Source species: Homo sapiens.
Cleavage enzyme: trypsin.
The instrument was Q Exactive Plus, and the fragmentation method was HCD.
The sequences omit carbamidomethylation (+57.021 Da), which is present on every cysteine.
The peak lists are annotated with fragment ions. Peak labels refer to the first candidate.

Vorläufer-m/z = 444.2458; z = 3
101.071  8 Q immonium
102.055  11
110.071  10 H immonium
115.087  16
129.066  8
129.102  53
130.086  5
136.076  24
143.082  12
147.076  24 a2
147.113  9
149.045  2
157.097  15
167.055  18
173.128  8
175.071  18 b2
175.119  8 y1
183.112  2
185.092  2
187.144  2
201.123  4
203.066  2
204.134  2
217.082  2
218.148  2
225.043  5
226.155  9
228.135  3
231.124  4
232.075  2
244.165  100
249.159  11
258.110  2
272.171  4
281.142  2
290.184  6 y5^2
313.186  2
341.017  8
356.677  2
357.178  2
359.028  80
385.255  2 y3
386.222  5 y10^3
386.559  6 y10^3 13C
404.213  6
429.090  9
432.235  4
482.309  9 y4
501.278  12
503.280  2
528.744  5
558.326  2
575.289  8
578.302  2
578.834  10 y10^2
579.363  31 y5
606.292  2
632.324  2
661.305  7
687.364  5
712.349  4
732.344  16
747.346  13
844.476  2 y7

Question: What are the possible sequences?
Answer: SSPSKHQPPPIR
Match confidence: 99%
Not ruled out: none found